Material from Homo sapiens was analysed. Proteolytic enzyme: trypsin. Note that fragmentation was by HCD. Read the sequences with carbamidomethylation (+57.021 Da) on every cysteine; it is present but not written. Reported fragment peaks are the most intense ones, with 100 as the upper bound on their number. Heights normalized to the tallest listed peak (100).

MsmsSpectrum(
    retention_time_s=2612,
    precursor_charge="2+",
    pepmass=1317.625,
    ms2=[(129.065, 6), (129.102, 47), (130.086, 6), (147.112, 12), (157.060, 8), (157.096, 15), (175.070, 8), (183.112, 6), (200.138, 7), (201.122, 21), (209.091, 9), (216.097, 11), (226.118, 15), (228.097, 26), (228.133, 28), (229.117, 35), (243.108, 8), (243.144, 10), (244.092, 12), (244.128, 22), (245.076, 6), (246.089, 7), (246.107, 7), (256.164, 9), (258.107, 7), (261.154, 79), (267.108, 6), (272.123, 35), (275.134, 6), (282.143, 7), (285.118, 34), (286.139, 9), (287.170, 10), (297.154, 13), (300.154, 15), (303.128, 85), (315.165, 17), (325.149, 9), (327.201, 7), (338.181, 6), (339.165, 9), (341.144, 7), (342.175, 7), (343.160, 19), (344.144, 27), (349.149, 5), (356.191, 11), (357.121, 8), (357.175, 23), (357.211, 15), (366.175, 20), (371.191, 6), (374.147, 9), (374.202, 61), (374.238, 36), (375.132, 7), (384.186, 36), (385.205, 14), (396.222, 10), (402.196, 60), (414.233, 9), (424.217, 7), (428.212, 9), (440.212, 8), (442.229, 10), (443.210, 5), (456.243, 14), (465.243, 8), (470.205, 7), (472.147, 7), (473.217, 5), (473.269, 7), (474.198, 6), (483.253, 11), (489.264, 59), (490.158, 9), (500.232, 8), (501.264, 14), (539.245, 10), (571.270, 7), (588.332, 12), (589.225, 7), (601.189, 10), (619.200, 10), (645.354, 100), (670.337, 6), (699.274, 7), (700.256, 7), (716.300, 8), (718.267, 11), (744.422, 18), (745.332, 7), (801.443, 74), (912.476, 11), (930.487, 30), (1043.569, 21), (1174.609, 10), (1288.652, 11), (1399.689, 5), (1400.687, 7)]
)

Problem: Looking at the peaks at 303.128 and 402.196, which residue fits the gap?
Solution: Difference 99.068, in line with valine (V) (residue mass 99.068).

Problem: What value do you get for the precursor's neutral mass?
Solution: 2633.235 Da, i.e. (m/z − 1.00728) × 2.

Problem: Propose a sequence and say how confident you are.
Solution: SSAGVVEDMGGEVQNMLEGVGVDINK (99%)

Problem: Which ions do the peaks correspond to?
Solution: 147.11 (y1) | 261.15 (y2) | 374.24 (y3) | 489.26 (y4) | 588.33 (y5) | 645.35 (y6) | 744.42 (y7) | 801.44 (y8) | 930.49 (y9) | 1043.57 (y10) | 1174.61 (y11) | 1288.65 (y12) | 175.07 (b2) | 246.11 (b3) | 303.13 (b4) | 402.20 (b5) | 501.26 (b6) | 745.33 (b8) | 129.10 (y1-H2O) | 130.09 (y1-NH3) | 243.14 (y2-H2O) | 244.13 (y2-NH3) | 357.21 (y3-NH3) | 912.48 (y9-H2O) | 1399.69 (y13-NH3) | 157.06 (b2-H2O) | 228.10 (b3-H2O) | 285.12 (b4-H2O) | 384.19 (b5-H2O) | 483.25 (b6-H2O) | 275.13 (a4) | 374.20 (a5) | 473.27 (a6) | 129.07 (internal AG) | 157.10 (internal GV) | 200.14 (internal VQ-CO) | 201.12 (internal VE-CO) | 216.10 (internal SAG) | 228.13 (internal VQ) | 229.12 (internal VE) | 243.11 (internal QN) | 244.09 (internal GGE) | 245.08 (internal ED) | 246.09 (internal NM) | 256.16 (internal GVV) | 272.12 (internal GVD) | 282.14 (internal LEG-H2O) | 286.14 (internal GEV) | 300.15 (internal LEG) | 315.17 (internal SAGV) | 327.20 (internal AGVV) | 339.17 (internal EVQ-H2O) | 342.18 (internal VQN) | 343.16 (internal DIN) | 344.14 (internal VED) | 357.18 (internal EVQ) | 371.19 (internal VGVD) | 374.15 (internal QNM) | 375.13 (internal MGGE) | 385.21 (internal GVVE) | 442.23 (internal VDIN) | 443.21 (internal VVED) | 473.22 (internal VQNM) | 1400.69 (y13-NH3 iso1)

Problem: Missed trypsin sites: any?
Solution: None were missed.

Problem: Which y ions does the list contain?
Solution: y1, y2, y3, y4, y5, y6, y7, y8, y9, y10, y11 and y12.